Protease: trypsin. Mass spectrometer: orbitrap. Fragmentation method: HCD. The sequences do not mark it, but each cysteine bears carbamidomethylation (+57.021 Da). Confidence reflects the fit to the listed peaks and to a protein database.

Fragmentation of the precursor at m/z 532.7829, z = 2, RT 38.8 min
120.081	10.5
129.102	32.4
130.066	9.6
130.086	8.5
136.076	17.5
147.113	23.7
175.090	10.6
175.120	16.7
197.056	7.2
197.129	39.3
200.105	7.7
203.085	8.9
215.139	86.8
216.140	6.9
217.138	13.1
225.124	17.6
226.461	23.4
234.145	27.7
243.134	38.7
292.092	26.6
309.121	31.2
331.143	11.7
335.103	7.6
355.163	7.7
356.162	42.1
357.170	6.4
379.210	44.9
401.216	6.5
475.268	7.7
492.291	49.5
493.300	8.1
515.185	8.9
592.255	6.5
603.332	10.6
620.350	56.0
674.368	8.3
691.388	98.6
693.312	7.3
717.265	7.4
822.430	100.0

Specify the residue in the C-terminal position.
R, arginine.

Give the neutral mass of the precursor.
Mass (neutral) 1063.551 Da, computed as (m/z − 1.00728) × 2.

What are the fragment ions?
y1+ 175.120, y3+ 379.210, y4+ 492.291, y5+ 620.350, y6+ 691.388, y7+ 822.430, b2+ 243.134, y4-NH3+ 475.268, y6-NH3+ 674.368, b2-H2O+ 225.124, b3-H2O+ 356.162, a2+ 215.139, MA-CO internal 175.090, AQ internal 200.105, MA internal 203.085, MAQ internal 331.143, F immonium 120.081

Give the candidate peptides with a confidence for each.
ELMAQLGFR (99%)